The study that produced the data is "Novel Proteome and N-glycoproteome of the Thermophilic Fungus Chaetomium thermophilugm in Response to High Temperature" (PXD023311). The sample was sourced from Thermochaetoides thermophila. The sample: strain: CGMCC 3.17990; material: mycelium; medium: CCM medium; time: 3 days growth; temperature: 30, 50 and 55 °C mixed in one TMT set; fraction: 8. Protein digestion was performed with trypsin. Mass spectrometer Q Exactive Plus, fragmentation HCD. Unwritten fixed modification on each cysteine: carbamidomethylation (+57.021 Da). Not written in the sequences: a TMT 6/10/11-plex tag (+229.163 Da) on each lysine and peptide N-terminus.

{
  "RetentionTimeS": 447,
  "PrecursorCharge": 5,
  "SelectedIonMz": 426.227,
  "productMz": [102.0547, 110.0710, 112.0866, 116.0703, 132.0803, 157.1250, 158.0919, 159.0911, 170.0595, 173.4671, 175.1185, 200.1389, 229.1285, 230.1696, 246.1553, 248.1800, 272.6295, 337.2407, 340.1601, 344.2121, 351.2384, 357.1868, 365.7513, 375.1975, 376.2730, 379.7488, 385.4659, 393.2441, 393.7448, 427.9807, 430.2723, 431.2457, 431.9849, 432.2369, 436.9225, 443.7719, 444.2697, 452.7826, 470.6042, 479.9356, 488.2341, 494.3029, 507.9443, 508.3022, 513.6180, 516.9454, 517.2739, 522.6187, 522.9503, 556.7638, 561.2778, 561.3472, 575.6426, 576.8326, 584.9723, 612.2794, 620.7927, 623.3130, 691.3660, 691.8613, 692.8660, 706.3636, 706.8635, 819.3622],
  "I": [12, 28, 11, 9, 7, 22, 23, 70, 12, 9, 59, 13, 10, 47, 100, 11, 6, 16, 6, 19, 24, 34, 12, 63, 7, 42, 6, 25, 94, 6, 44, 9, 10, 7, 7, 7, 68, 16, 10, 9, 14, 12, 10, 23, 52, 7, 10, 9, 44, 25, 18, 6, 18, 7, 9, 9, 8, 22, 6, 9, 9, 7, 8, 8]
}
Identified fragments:
| m/z | ion |
|---|---|
| 102.0547 | imm E |
| 110.0710 | imm H |
| 112.0866 | imm R-17 |
| 158.0919 | y1-17 |
| 159.0911 | imm W |
| 175.1185 | y1 |
| 229.1285 | y2-17 |
| 230.1696 | whole tag |
| 246.1553 | y2 |
| 272.6295 | y4-17^2 |
| 344.2121 | b1 |
| 351.2384 | b2^2 |
| 357.1868 | y3-18 |
| 375.1975 | y3 |
| 379.7488 | b3^2 |
| 436.9225 | b7^3 |
| 444.2697 | b4^2 |
| 479.9356 | b8^3 |
| 488.2341 | y7^2 |
| 508.3022 | b5^2 |
| 522.9503 | b9^3 |
| 556.7638 | y8^2 |
| 561.2778 | y4 |
| 576.8326 | b6^2 |
| 584.9723 | b10^3 |
| 612.2794 | y9-17^2 |
| 620.7927 | y9^2 |
| 819.3622 | y6 |
Call: NKGEQHREEWEAR (confident, 99%)
Formula: C85[13C]8H145N27[15N]2O28
Calculated mass: 2126.1023 Da
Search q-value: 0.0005
Source protein: E3 ubiquitin-protein ligase PEP5 (CTHT_0015500, G0S204)
Location: 692-704
Organism: Chaetomium thermophilum
Stretches of unproven order: none